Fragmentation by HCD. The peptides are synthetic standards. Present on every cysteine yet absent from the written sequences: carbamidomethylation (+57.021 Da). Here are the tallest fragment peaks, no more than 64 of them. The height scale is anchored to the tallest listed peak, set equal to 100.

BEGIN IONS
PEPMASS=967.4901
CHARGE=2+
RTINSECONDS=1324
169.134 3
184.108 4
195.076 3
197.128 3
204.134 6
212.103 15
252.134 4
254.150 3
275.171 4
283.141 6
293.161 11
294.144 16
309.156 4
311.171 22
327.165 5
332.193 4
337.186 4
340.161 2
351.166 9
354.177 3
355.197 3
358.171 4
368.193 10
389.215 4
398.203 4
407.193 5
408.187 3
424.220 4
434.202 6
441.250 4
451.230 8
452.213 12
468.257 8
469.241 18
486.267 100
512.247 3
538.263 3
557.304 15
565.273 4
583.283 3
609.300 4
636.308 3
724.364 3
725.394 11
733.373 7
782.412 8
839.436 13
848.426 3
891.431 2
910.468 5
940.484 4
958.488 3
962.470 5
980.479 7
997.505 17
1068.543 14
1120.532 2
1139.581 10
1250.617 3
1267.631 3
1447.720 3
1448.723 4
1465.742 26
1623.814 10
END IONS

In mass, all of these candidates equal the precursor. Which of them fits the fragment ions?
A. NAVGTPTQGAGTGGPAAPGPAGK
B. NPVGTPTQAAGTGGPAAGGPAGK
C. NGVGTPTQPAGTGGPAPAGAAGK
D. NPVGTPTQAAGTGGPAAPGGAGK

D (NPVGTPTQAAGTGGPAAPGGAGK).

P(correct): 99%
Peak labels: int. PV-CO 169.134, a2 184.108, b2-NH3 195.076, int. PV 197.128, y2 204.134, b2 212.103, int. PVG 254.150, y3 275.171, int. GGPA 283.141, b3-H2O 293.161, b3-NH3 294.144, int. PTQ-H2O 309.156, b3 311.171, int. PTQ 327.165, y4 332.193, int. PAAP 337.186, int. PGGAG 340.161, b4-NH3 351.166, int. PVGT 355.197, b4 368.193, y5 389.215, int. PTQA 398.203, b5-H2O 451.230, b5-NH3 452.213, b5 469.241, y6 486.267, y7 557.304, y18-H2O++ 724.364, y9 725.394, y18++ 733.373, y10 782.412, y11 839.436, b9-H2O 848.426, y22++ 910.468, y12 940.484, parent-H2O++ 958.488, y13-NH3 980.479, y13 997.505, y14 1068.543, y15 1139.581, y16-NH3 1250.617, y16 1267.631, y18-H2O 1447.720, b17 1448.723, y18 1465.742, y20 1623.814